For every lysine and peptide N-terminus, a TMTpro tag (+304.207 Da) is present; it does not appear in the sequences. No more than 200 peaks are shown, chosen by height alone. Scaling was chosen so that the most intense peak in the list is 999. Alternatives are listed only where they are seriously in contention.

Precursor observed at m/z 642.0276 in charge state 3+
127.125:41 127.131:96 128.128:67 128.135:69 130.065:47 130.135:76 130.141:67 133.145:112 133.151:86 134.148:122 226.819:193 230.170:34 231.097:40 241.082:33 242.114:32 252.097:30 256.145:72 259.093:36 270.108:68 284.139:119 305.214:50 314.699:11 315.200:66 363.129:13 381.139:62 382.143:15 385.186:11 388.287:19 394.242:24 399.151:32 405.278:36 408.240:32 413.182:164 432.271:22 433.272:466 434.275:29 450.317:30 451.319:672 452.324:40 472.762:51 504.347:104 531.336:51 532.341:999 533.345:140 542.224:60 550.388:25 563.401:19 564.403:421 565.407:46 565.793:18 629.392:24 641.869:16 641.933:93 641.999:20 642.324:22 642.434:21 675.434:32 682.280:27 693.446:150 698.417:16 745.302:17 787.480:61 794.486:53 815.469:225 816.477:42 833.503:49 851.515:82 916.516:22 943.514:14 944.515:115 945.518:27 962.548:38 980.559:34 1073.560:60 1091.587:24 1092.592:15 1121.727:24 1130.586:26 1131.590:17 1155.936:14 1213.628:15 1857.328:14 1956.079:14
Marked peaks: 127.125 reporter; 127.131 reporter; 128.128 reporter; 128.135 reporter; 130.135 reporter; 130.141 reporter; 133.145 reporter; 133.151 reporter; 134.148 reporter; 231.097 internal TE; 241.082 internal EE-H2O; 256.145 internal PW-CO; 259.093 internal EE; 284.139 internal PW; 305.214 tag ion; 405.278 a1; 413.182 internal PWE; 433.272 b1; 434.275 b1 M+1; 451.319 y1; 452.324 y1 M+1; 504.347 a2; 532.341 b2; 533.345 b2 M+1; 542.224 internal PWEE; 564.403 y2; 565.407 y2 M+1; 629.392 b3; 675.434 y3-H2O; 693.446 y3; 787.480 a4; 794.486 y4; 815.469 b4; 816.477 b4 M+1; 833.503 y5-H2O; 851.515 y5; 916.516 a5; 944.515 b5; 945.518 b5 M+1; 962.548 y6-H2O; 980.559 y6; 1073.560 b6; 1091.587 y7-H2O; 1092.592 y7-H2O M+1; 1130.586 b7; 1131.590 b7 M+1
Likeliest peptide: QVPWEEGTEIK 99%
Mods: only the fixed ones
Theoretical neutral mass: 1923.0599 Da
Matched intensity: 81%
From protein: PilZ domain-containing protein (Bd1007, Q6MP57)
Position in protein: 31-41
Precursor neutral mass: 1923.061 Da

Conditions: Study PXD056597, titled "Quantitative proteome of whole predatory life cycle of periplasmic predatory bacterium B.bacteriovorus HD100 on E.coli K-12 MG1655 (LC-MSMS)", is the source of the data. This sample is of Bdellovibrio bacteriovorus HD100 origin. The sample: strain: HD100 and K-12 MG1655; material: cell pellet; genotype: wild type; medium: Ca/HEPES buffer. Digestion was done with trypsin. The measurements were made on Orbitrap Fusion Lumos.